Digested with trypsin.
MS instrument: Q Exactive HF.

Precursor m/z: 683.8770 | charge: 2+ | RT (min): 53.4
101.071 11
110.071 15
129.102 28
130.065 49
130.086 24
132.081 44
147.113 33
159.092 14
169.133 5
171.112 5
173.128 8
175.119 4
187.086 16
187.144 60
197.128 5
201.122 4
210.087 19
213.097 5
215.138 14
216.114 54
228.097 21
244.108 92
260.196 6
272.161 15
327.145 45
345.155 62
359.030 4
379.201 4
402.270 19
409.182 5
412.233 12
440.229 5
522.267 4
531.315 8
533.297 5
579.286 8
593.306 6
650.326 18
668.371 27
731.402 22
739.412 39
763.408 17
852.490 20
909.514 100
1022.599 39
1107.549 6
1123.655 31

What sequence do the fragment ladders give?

The precursor ion at m/z 683.8770 carries charge 2+, so its neutral mass is 1365.739 Da.

y ladder, starting at 19.018 for water plus a proton, read from the C-terminus:
y1 147.113: +128.095 = K
y2 260.196: +113.083 = L/I
y4 402.270: +142.074 = a mass that would fit A + A
y5 531.315: +129.045 = E
y6 668.371: +137.056 = H
y7 739.412: +71.041 = A
y8 852.490: +113.078 = L/I
y9 909.514: +57.024 = G
y10 1022.599: +113.085 = L/I
y11 1123.655: +101.056 = T
From the last y ion to the whole peptide (MH+): 243.09 = a gap consistent with D + Q, or E + N, or G + W

b series read N-terminus first; origin at a proton (1.007):
b2 244.108: +243.101 = a gap consistent with D + Q, or E + N, or G + W
b3 345.155: +101.047 = T
b 1107.549: +762.394 = a gap (residues unknown)
Final b -> MH+ less water: 241.19 = a gap consistent with K + L/I

Sequence with mass gaps: [243.101 Da]TLGLAHE[142.074 Da]LK. I and L are not distinguished.

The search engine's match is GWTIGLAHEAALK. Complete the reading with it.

243.101 Da is GW, whose residues add up to 243.101.
142.074 Da is AA, whose residues add up to 142.074.
Its calculated mass is 1365.740 Da, and the precursor gives 1365.739.

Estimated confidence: secure
Annotation: immonium H 110.071; y(1)-H2O 129.102; y(1)-NH3 130.086; y(1) 147.113; immonium W 159.092; int. IG 171.112; int. TI-CO 187.144; int. TI-H2O 197.128; int. TI 215.138; a(2) 216.114; b(2) 244.108; y(2) 260.196; int. TIG 272.161; b(3)-H2O 327.145; b(3) 345.155; y(4) 402.270; int. AHEA 409.182; b(4)-H2O 440.229; y(5) 531.315; y(6) 668.371; y(7) 739.412; y(8) 852.490; y(9) 909.514; y(10) 1022.599; b(11) 1107.549; y(11) 1123.655